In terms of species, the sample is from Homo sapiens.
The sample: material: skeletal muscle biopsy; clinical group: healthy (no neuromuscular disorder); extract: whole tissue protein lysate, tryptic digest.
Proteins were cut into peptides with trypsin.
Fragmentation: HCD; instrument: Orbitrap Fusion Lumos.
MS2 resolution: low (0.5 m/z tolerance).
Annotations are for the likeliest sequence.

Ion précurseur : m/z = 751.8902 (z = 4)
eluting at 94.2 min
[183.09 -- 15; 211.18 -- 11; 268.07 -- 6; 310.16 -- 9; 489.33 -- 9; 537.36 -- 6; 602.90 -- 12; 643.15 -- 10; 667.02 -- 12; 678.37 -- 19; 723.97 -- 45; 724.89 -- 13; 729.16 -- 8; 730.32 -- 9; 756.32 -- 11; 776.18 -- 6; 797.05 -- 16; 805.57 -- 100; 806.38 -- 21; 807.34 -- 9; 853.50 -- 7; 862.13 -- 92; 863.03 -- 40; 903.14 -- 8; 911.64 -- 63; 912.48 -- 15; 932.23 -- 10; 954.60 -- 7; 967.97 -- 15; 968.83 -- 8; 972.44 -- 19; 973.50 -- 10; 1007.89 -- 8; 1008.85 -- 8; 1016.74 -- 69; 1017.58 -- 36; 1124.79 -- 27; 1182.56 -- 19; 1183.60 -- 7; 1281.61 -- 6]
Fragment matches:
776.18	y6
489.33	y8^2
602.90	y10^2
667.02	y11^2
723.97	y12^2
805.57	y13^2
537.36	y13^3
862.13	y14^2
911.64	y15^2
967.97	y16^2
1016.74	y17^2
678.37	y17^3
1124.79	y19^2
643.15	b6
756.32	b7
972.44	b9
1182.56	b11
1281.61	b12
954.60	b9-H2O
1007.89	y17-H2O^2 or y17-NH3^2
973.50	b9 13C
Proposed peptide: FDLGPLLSEPLVLYNQNLSNRPSFNR selected as M+1
Confidence: 0.65
Other contenders: none of these (0.35)
Observed mass: 3003.532 Da (M+1 peak)